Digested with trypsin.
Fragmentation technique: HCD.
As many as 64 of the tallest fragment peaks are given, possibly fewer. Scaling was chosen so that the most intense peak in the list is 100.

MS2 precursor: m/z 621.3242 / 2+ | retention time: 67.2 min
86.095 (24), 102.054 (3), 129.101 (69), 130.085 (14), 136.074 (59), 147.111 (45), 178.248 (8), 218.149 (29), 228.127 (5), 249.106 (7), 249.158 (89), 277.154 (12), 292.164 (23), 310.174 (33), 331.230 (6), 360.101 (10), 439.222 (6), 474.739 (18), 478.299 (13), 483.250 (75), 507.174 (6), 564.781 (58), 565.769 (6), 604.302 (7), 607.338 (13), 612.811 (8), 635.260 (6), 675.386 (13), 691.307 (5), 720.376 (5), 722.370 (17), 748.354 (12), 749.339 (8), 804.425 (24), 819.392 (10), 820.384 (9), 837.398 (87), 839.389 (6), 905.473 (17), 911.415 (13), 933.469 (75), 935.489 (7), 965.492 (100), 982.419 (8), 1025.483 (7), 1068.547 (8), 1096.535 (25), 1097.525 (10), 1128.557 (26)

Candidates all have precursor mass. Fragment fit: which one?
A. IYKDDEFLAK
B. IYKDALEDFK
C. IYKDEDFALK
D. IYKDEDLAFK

Selected: A, IYKDDEFLAK.

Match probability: 99%
Peak assignments: 86.095 is L/I immonium; 102.054 is E immonium; 129.101 is y(1)-H2O; 130.085 is y(1)-NH3; 136.074 is Y immonium; 147.111 is y(1); 218.149 is y(2); 249.158 is a(2); 277.154 is b(2); 292.164 is YK internal; 331.230 is y(3); 360.101 is DDE internal; 474.739 is y(8)-NH3^2; 478.299 is y(4); 483.250 is y(8)^2; 507.174 is DDEF internal; 564.781 is y(9)^2; 607.338 is y(5); 612.811 is precursor-NH3^2; 722.370 is y(6); 819.392 is y(7)-H2O; 837.398 is y(7); 911.415 is b(7); 965.492 is y(8); 1128.557 is y(9)